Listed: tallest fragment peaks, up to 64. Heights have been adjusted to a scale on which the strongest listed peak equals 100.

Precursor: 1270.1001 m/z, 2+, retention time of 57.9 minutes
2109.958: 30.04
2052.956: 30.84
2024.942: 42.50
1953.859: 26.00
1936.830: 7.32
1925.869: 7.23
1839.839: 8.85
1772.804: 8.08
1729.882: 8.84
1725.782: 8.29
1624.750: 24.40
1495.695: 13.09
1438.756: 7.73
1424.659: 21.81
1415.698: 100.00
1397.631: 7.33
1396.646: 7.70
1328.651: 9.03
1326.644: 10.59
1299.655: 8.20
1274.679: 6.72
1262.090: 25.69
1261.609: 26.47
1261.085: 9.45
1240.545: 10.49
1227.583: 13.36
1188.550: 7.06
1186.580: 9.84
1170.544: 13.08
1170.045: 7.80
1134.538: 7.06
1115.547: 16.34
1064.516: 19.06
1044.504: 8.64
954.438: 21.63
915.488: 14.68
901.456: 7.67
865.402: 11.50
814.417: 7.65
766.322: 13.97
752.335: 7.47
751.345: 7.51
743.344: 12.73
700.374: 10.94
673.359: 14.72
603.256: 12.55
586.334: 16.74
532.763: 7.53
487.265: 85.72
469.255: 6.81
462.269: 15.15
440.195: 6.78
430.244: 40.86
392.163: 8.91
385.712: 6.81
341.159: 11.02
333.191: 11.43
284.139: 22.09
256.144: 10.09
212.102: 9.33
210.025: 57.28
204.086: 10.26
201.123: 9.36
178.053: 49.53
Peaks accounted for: 333.191 -> y2 +WK, 430.244 -> y3 +P, 487.265 -> y4 +G, 586.334 -> y5 +V, 700.374 -> y6 +N, 814.417 -> y7 +N, 1044.504 -> y9 +ET, 1115.547 -> y10 +A, 1186.580 -> y11 +A, 1299.655 -> y12 +L, 1134.538 -> y19^2, 1170.045 -> y20^2 +A, 201.123 -> b2 +SI, 1240.545 -> b10, 1424.659 -> b12 +LA, 1495.695 -> b13 +A, 1624.750 -> b14 +E, 1725.782 -> b15 +T, 1839.839 -> b16 +N, 1953.859 -> b17 +N, 2052.956 -> b18 +V, 2109.958 -> b19 +G, 469.255 -> y4-18, 1438.756 -> y13-17, 1936.830 -> b17-17, 1188.550 -> b21-17^2, 1925.869 -> a17, 2024.942 -> a18, 1261.085 -> p-18^2, 256.144 -> int PW-28, 284.139 -> int PW, 341.159 -> int GPW, 1170.544 -> y20^2 iso1
Hits: {"SIASYC[Carbamidomethyl]ESWRLAAETNNVGPWK": "99%"}
Chemical formula: C112H167N31O35S | Precursor mass error: -4.1 ppm | Explained intensity: 51% | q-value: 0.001 | Precursor neutral mass: 2538.186 Da | Termini: one end was not made by the enzyme | Order not fixed by the main ion series: S1-I2, S4-R10, W21-K22

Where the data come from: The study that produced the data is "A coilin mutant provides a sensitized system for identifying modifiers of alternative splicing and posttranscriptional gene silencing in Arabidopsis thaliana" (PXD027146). In terms of species, the sample is from Arabidopsis thaliana. Conditions of this sample: strain: Col-0; material: seedlings; time: 2 weeks old. Cleavage enzyme: trypsin. The instrument in this experiment was Q Exactive; ions were fragmented by HCD.